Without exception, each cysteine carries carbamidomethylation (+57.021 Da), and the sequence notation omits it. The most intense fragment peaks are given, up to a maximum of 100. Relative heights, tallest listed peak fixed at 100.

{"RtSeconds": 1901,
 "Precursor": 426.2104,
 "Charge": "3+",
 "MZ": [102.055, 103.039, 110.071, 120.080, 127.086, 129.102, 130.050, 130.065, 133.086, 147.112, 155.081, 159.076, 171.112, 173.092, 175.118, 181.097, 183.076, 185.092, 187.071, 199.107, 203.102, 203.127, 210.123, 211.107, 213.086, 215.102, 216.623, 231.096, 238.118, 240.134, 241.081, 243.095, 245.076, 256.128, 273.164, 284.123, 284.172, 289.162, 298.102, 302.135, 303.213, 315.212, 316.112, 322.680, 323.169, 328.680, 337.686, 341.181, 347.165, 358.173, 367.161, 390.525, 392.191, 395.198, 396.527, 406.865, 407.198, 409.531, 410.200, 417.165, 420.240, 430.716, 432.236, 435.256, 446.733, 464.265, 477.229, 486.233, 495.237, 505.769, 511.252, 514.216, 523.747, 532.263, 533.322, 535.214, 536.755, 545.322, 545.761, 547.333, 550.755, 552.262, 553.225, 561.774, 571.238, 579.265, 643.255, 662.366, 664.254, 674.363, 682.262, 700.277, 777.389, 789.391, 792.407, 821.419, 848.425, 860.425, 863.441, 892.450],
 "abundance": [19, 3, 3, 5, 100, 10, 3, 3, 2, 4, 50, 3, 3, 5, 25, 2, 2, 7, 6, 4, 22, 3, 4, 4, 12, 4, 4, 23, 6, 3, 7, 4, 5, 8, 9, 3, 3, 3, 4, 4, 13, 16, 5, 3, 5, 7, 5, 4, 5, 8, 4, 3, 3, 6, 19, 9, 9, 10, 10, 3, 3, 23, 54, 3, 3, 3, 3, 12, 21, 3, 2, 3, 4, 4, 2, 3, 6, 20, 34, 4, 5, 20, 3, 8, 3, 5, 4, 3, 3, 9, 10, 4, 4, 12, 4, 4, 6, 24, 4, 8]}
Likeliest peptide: GPTEADE[Methyl]LM[Oxidation]KR
Confidence: low, 40%
Other possibilities: GPTEAD[Methyl]ELM[Oxidation]KR, very low, 25%; GPTEADELM[Oxidation]K[Methyl]R, very low, 20%
The fragments leave the site open.
Source protein: Glucose-6-phosphate 1-dehydrogenase (G6PD, P11413) | Residues: 488-498 | Taxon: Homo sapiens | Neutral mass: 1275.609 Da
Assignments under the best match:
a2: 127.086
y3-H2O: 432.236
b2: 155.081
y1: 175.118
y4-H2O: 545.322
immonium E: 102.055
y2: 303.213
y7: 892.450
b3: 256.128
y9^2: 561.774
b3-H2O: 238.118
int. EAD: 316.112
int. EAD-H2O: 298.102
b4-H2O: 367.161
y6: 821.419
int. TEA: 302.135
int. PTEAD: 514.216
int. TEA-H2O: 284.123
b6-H2O: 553.225
y7^2: 446.733
b6: 571.238
y8^2: 511.252

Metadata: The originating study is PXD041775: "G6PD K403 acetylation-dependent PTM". Derived from Homo sapiens. enzyme=trypsin. These are HCD spectra acquired on Q Exactive.